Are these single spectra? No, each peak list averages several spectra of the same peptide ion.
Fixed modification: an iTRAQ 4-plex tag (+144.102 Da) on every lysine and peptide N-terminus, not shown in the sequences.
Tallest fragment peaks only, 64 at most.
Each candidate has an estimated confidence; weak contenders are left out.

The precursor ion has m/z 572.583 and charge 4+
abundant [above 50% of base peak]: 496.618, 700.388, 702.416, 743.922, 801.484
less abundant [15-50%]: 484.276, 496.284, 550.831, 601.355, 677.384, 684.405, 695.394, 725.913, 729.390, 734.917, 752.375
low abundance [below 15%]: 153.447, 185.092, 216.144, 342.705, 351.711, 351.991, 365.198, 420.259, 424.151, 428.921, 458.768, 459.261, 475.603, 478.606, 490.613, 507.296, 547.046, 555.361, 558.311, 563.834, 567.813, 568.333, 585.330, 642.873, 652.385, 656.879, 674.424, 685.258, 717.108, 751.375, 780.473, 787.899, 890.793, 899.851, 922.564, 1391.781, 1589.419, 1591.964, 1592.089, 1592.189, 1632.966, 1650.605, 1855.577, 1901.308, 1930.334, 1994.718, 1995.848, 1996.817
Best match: IITTEVPSTTVKPPDEK
P(correct): 0.99
Modifications: only the fixed ones; Chemical formula: C94[13C]9H175N22[15N]3O32; Monoisotopic mass: 2286.3048 Da; Intensity explained: 57%; Bonds covered: 8 of 16; Order not shown by the fragments: I2-E5, S8-T9, V11-K12, P13-D15, E16-K17
Explained peaks:
- y2, 420.259
- y5, 729.390
- y5(2+), 365.198
- y7(2+), 550.831
- y8(2+), 601.355
- y10(2+), 695.394
- y11(2+), 743.922
- y11(3+), 496.284
- y16(3+), 677.384
- b5, 702.416
- b6, 801.484
- y9-18(2+), 642.873
- y11-18(2+), 734.917
- b4-18, 555.361
- b5-18, 684.405
- a5, 674.424
- precursor-17(4+), 568.333
- PS internal, 185.092
- y11(3+) iso1, 496.618

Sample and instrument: Organism(s): Plasmodium falciparum. Fragmentation by HCD.